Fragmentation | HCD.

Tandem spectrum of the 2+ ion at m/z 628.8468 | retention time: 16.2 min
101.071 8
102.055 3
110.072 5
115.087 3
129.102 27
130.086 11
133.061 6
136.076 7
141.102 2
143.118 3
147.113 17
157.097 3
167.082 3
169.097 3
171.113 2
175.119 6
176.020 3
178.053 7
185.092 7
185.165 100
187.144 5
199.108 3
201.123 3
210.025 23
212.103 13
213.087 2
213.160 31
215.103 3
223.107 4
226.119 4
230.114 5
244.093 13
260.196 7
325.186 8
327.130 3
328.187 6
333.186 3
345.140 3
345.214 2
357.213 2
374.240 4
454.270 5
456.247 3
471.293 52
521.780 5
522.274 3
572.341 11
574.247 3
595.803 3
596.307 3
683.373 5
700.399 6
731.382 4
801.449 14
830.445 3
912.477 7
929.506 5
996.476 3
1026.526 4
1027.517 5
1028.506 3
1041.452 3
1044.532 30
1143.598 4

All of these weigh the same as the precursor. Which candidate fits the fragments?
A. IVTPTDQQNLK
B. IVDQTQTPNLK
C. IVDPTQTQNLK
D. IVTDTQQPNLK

B; IVDQTQTPNLK. Match counts for b and y ions: 6 for A, 13 for B, 8 for C and 7 for D.

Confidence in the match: 99%
Peak labels:
101.071  immonium Q
129.102  y(1)-H2O+
130.086  y(1)-NH3+
147.113  y(1)+
171.113  internal TP-CO
185.165  a(2)+
199.108  internal TP
212.103  internal PN
213.160  b(2)+
215.103  internal VD
230.114  internal QT
244.093  internal DQ
260.196  y(2)+
325.186  internal PNL
327.130  internal DQT-H2O
328.187  b(3)+
345.140  internal DQT
357.213  y(3)-NH3+
374.240  y(3)+
454.270  y(4)-NH3+
456.247  b(4)+
471.293  y(4)+
572.341  y(5)+
683.373  y(6)-NH3+
700.399  y(6)+
801.449  y(7)+
912.477  y(8)-NH3+
929.506  y(8)+
1026.526  y(9)-H2O+
1044.532  y(9)+
1143.598  y(10)+